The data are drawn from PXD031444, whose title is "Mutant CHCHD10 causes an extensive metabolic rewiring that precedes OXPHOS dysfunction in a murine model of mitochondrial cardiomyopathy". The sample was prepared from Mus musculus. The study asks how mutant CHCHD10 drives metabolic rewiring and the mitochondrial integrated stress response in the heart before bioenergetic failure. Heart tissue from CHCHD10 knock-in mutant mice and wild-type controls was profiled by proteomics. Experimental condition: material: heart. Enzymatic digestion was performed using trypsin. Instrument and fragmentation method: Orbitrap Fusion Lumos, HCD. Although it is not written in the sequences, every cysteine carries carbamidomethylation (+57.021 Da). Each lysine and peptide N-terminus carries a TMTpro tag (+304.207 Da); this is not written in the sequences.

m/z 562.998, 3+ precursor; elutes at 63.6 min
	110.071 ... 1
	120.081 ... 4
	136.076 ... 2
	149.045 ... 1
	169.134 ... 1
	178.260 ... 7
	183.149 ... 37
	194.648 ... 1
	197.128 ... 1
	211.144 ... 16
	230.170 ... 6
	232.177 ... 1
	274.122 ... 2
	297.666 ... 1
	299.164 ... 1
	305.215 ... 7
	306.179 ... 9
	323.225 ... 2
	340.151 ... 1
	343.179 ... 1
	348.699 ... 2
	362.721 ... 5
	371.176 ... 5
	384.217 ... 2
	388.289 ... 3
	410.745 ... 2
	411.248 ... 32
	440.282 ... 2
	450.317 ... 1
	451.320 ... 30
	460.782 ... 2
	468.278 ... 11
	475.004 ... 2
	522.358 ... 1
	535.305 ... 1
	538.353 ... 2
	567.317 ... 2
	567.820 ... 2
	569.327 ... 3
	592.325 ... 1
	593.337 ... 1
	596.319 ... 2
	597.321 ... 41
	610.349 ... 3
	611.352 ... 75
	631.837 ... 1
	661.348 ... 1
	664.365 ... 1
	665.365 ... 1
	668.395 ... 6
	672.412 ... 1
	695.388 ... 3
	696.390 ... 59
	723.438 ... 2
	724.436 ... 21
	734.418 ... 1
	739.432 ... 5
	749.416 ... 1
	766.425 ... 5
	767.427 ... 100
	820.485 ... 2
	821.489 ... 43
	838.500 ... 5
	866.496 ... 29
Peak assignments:
- 451.320: y1 +K
- 611.352: y2 +C
- 306.179: y2++
- 724.436: y3 +L
- 362.721: y3++
- 821.489: y4 +P
- 411.248: y4++
- 460.782: y5++ +V
- 468.278: b1 +Y
- 597.321: b2 +E
- 696.390: b3 +V
- 767.427: b4 +A
- 866.496: b5 +V
- 593.337: y2-H2O
- 297.666: y2-NH3++
- 749.416: b4-H2O
- 440.282: a1
- 569.327: a2
- 668.395: a3
- 739.432: a4
- 838.500: a5
- 169.134: int(VP-CO)
- 183.149: int(PL-CO)
- 197.128: int(VP)
- 211.144: int(PL)
- 274.122: int(LC)
- 371.176: int(PLC)
- 136.076: Y immonium
- 305.215: whole tag
Leading candidate: YEVAVPLCK
Probability correct: 0.99
Mods: only the fixed ones | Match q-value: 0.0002 | Observed mass: 1685.972 Da | Order taken from the database: none